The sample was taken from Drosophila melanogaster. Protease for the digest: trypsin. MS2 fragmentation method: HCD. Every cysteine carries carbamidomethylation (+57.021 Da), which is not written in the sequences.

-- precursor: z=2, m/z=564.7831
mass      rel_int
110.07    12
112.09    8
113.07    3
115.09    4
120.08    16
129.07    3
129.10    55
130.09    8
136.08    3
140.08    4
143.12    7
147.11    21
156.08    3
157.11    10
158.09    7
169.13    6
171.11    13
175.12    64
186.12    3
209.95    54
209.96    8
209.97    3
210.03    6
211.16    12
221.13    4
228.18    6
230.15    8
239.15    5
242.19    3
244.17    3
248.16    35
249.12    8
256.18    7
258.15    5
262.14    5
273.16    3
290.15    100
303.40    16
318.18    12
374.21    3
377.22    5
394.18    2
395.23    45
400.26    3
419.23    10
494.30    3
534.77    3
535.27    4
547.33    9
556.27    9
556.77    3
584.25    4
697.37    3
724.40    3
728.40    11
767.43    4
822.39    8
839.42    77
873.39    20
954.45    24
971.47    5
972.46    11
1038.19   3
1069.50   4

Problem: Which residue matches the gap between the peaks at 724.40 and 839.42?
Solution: Spacing 115.02 -> aspartate (D), residue mass 115.03.

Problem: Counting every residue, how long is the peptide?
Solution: The peptide is 9 residues long.

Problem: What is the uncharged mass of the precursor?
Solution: The value is 1127.552 Da, the product of (m/z − 1.00728) and 2.

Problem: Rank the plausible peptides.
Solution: {"RVPFSHDDR": "very strong, 98%"}

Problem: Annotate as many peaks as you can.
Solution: {"110.07": "H immonium", "112.09": "R-NH3 immonium", "120.08": "F immonium", "157.11": "y(1)-H2O", "158.09": "y(1)-NH3", "175.12": "y(1)", "228.18": "a(2)", "239.15": "b(2)-NH3", "256.18": "b(2)", "290.15": "y(2)", "556.27": "prec-NH3^2+", "584.25": "internal-PFSHD", "724.40": "b(6)", "822.39": "b(7)-NH3", "839.42": "b(7)", "873.39": "y(7)", "954.45": "b(8)", "972.46": "y(8)"}

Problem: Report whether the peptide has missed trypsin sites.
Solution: 1 in total, after R1.